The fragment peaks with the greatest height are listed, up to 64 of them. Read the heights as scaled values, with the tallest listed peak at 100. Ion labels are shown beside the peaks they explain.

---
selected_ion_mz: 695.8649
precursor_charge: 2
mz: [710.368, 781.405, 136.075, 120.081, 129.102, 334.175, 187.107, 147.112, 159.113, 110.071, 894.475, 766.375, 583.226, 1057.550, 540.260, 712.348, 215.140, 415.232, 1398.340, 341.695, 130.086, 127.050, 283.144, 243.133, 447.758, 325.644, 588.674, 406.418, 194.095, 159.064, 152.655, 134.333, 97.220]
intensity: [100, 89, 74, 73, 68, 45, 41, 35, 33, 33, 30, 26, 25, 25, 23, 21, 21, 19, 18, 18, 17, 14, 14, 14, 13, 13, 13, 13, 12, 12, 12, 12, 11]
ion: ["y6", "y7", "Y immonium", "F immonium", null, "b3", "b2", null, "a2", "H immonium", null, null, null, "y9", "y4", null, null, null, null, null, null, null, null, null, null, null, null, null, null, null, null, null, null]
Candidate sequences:
1. SVFYLAGIHNNR (high)
Mods: none; Molecular formula: C63H95N19O17; Calculated mass: 1389.7153 Da; Precursor error: -0.1 ppm; Bonds covered: 5 of 11; Species: Flavobacterium johnsoniae; Measured neutral mass: 1389.715 Da; Peptide ends: one end was not made by the enzyme; Stretches of unproven order: S1-V2, Y4-L5, G7-I8, H9-R12

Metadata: The sample comes from Flavobacterium johnsoniae. Sample conditions: strain: CJ1827 (streptomycin-resistant derivative of ATCC 17061); material: cell lysate; medium: Casitone Yeast Extract (CYE); extract: anti-GFP co-immunoprecipitation after DSSO cross-linking. Protease: trypsin. The instrument was Q Exactive Plus. Fragment peaks have been charge-reduced to 1+ wherever their charge could be determined.